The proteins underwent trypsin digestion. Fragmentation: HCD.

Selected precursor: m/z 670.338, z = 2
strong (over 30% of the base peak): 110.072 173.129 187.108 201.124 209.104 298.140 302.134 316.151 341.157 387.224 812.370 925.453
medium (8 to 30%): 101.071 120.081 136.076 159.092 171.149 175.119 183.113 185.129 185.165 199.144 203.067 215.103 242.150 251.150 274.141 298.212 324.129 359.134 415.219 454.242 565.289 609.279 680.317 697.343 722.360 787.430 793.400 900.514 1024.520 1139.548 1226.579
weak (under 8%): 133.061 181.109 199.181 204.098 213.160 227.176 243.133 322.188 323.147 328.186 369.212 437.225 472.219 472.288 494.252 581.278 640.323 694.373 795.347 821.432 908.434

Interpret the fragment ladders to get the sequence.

For the precursor at m/z 670.338 in charge state 2+, the neutral mass is 1338.661 Da.

y ladder as read from the C-terminus, with water plus a proton (19.018) as the base:
y1 133.061: +114.043 = N
y2 204.098: +71.037 = A
y3 341.157: +137.059 = H
y4 454.242: +113.085 = L/I
y5 640.323: +186.081 = W
y6 697.343: +57.020 = G
y7 812.370: +115.027 = D
y8 925.453: +113.083 = L/I
y9 1024.520: +99.067 = V
y10 1139.548: +115.028 = D
y11 1226.579: +87.031 = S
What remains between the final y ion and the whole peptide (MH+)? 113.09 = L/I

b ions read from the N-terminal end; the starting point is a proton (1.007):
b2 201.124: +200.117 = a gap that fits L/I + S, or T + V (order open)
b3 316.151: +115.027 = D
b4 415.219: +99.068 = V

For the matched peptide, ISDVLDGWLHAN, the calculated mass is 1338.657 Da. The mass differences alone cannot distinguish L from I.

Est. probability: 0.99
Marked peaks:
- 110.072: imm. H
- 133.061: y1
- 159.092: imm. W
- 173.129: a2
- 181.109: internal HA-CO
- 183.113: b2-H2O
- 185.165: internal VL-CO
- 187.108: internal DV-CO
- 201.124: b2
- 203.067: internal SD
- 204.098: y2
- 209.104: internal HA
- 213.160: internal VL
- 215.103: internal DV
- 251.150: internal LH
- 298.140: b3-H2O
- 302.134: internal SDV
- 316.151: b3
- 322.188: internal LHA
- 323.147: y3-H2O
- 324.129: y3-NH3
- 328.186: internal DVL
- 341.157: y3
- 359.134: internal DGW
- 387.224: a4
- 415.219: b4
- 454.242: y4
- 472.219: internal LDGW
- 494.252: internal GWLH
- 640.323: y5
- 680.317: y6-NH3
- 697.343: y6
- 795.347: y7-NH3
- 812.370: y7
- 908.434: y8-NH3
- 925.453: y8
- 1024.520: y9
- 1139.548: y10
- 1226.579: y11